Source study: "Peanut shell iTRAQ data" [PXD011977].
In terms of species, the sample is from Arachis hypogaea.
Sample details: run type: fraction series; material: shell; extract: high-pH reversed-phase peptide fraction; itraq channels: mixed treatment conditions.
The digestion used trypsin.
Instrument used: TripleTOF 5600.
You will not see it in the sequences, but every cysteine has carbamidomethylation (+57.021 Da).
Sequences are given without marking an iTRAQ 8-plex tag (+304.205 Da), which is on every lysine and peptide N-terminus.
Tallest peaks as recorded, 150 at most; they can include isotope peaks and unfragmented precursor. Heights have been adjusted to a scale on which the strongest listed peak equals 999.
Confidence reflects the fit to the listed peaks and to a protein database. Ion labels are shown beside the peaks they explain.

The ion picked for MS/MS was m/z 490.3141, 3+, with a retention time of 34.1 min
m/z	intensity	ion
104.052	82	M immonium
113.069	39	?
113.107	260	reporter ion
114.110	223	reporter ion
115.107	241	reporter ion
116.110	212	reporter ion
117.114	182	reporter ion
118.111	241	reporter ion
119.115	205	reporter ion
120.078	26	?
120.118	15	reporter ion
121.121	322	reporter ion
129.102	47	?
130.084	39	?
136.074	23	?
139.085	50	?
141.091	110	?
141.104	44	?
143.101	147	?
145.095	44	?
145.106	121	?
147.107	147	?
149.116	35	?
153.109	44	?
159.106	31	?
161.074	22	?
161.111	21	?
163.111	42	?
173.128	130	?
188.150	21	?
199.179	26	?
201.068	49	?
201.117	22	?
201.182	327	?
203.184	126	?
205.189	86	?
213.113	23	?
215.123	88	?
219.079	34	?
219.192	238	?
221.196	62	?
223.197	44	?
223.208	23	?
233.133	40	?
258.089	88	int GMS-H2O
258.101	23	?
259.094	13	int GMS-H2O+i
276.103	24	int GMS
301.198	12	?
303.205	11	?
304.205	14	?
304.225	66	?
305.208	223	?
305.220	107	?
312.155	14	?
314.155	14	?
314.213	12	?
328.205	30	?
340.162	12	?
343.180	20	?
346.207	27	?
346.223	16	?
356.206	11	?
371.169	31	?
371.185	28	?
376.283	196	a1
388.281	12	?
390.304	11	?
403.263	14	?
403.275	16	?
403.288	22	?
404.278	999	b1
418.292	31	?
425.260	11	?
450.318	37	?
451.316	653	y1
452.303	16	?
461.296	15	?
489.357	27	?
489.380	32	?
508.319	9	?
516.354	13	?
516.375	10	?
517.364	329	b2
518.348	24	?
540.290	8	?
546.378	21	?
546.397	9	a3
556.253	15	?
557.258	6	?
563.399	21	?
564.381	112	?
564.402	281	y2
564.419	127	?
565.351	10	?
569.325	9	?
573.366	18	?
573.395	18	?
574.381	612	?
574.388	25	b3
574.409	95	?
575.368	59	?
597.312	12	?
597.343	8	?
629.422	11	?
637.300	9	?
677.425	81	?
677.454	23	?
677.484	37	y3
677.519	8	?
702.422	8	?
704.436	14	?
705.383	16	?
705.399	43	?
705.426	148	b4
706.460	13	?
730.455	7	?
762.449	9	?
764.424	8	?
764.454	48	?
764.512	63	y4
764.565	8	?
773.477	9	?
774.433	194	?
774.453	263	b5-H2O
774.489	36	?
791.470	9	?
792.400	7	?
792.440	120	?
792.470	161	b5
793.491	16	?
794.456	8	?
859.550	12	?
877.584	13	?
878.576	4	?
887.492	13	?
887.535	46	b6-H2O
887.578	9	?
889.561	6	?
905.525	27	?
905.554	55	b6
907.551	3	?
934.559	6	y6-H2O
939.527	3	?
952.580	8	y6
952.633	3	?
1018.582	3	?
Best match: VLGMSLLK - 0.99
Modifications: only the fixed ones
Calculated mass: 1467.9308 Da
Precursor error: -7.0 ppm
Share of listed intensity explained: 50%
Backbone bonds with an ion: 7 of 7
Measured neutral mass: 1467.920 Da
Residues whose order the peaks leave open: none